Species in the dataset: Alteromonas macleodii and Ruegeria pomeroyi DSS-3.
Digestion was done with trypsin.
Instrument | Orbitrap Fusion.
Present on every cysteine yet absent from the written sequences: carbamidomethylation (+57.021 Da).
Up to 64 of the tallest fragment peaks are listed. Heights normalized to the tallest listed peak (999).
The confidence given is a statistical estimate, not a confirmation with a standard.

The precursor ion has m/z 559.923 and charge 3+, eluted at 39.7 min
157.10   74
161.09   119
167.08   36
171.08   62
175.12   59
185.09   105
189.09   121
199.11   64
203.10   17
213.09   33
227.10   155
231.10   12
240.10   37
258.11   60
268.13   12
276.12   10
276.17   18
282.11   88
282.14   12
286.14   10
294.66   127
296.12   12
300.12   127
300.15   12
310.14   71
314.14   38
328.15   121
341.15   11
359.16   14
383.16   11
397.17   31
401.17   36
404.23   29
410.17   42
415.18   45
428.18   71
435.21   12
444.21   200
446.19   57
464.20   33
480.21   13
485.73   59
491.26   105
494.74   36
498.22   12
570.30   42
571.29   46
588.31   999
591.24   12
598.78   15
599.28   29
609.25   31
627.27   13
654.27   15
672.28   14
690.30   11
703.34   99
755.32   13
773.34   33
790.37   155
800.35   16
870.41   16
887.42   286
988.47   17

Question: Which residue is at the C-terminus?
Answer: R (arginine).

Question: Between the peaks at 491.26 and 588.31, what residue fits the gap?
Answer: The spacing of 97.05 matches proline (P), whose residue mass is 97.05.

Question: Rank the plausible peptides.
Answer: TSSTSPETPSDPSQTR [high]

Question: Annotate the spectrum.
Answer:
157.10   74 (int(SP-CO))
161.09   119 (a2)
167.08   36 (int(SP-H2O))
171.08   62 (b2-H2O)
175.12   59 (y1)
185.09   105 (int(SP))
189.09   121 (b2)
199.11   64 (int(TP))
203.10   17 (int(ET-CO))
213.09   33 (int(DP))
227.10   155 (int(PE))
231.10   12 (int(ET))
240.10   37 (?)
258.11   60 (b3-H2O)
268.13   12 (int(TSP-H2O))
276.12   10 (b3)
276.17   18 (y2)
282.11   88 (int(PSD-H2O))
282.14   12 (?)
286.14   10 (int(TSP))
294.66   127 (y5²⁺)
296.12   12 (int(SPE-H2O))
300.12   127 (int(PSD))
300.15   12 (?)
310.14   71 (int(PET-H2O))
314.14   38 (int(SPE))
328.15   121 (int(PET))
341.15   11 (?)
359.16   14 (b4-H2O)
383.16   11 (?)
397.17   31 (int(PSDP))
401.17   36 (int(TPSD))
404.23   29 (y3)
410.17   42 (?)
415.18   45 (int(TSPE))
428.18   71 (int(DPSQ))
435.21   12 (y8-H2O²⁺)
444.21   200 (y8²⁺)
446.19   57 (b5-H2O)
464.20   33 (b5)
480.21   13 (?)
485.73   59 (y9-H2O²⁺)
491.26   105 (y4)
494.74   36 (y9²⁺)
498.22   12 (?)
570.30   42 (y5-H2O)
571.29   46 (y5-NH3)
588.31   999 (y5)
591.24   12 (?)
598.78   15 (y11-H2O²⁺)
599.28   29 (?)
609.25   31 (?)
627.27   13 (int(PETPSD))
654.27   15 (?)
672.28   14 (b7-H2O)
690.30   11 (b7)
703.34   99 (y6)
755.32   13 (?)
773.34   33 (?)
790.37   155 (y7)
800.35   16 (?)
870.41   16 (?)
887.42   286 (y8)
988.47   17 (y9)